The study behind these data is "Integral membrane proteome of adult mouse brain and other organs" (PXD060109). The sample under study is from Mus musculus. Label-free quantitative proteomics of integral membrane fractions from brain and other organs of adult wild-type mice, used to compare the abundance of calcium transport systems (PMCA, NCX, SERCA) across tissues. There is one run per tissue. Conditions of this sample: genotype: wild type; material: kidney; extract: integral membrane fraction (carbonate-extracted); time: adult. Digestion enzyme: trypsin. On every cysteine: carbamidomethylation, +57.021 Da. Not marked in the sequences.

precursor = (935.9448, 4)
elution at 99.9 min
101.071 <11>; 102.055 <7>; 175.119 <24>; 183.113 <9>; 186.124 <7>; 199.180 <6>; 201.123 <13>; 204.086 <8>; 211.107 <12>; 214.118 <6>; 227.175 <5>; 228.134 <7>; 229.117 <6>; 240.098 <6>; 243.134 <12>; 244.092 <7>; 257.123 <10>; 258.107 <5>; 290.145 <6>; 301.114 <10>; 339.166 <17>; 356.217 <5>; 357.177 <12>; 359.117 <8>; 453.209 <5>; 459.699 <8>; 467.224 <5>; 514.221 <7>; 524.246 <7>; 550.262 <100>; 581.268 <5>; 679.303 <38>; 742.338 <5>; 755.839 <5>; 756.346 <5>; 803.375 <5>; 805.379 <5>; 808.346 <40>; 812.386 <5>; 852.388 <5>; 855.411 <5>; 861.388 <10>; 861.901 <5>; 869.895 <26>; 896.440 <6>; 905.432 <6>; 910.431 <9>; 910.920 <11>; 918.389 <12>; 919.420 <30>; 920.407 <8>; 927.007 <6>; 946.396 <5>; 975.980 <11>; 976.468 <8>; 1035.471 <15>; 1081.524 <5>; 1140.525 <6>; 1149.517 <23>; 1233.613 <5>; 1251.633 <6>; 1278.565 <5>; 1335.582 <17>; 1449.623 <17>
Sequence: EVQQGGPADKAGLENEDVIIEVNGENVQEEPYDR
How sure: very high, 99%
Elemental formula: C157H246N44O62
Calculated monoisotopic mass: 3739.7449 Da
Precursor mass error: +1.4 ppm
Matched intensity: 81%
Source protein: Na(+)/H(+) exchange regulatory cofactor NHE-RF3 (Pdzk1, Q9JIL4)
Precursor neutral mass: 3739.750 Da
Order taken from the database: E1-V2, Q4-A11, G12-L13, E14-E16, V18-I19, I20-V22, V27-Q28
Peak annotations: 101.07 immonium Q | 102.06 a1 | 175.12 y1 | 186.12 VN-CO internal | 199.18 II-CO internal | 201.12 a2 | 211.11 b2-H2O | 214.12 VN internal | 227.18 II internal | 228.13 VQ internal | 229.12 b2 | 240.10 QE-H2O internal | 243.13 LE internal | 244.09 EN internal | 257.12 QQ internal | 258.11 QE internal | 290.15 y2 | 301.11 NGE internal | 339.17 b3-H2O | 356.22 IIE internal | 357.18 b3 | 359.12 NED internal | 453.21 y3 | 459.70 y7-H2O²⁺ | 467.22 b4-H2O | 524.25 b5-H2O | 550.26 y4 | 581.27 b6-H2O | 679.30 y5 | 803.38 b16-H2O²⁺ | 808.35 y6 | 812.39 b16²⁺ | 861.39 b17-NH3²⁺ | 869.90 b17²⁺ | 910.43 b18-H2O²⁺ | 910.92 b18-NH3²⁺ | 918.39 y7-H2O | 975.98 b19²⁺ | 1035.47 y8 | 1081.52 b11 | 1149.52 y9 | 1233.61 b13-H2O | 1251.63 b13 | 1278.57 y10 | 1335.58 y11 | 1449.62 y12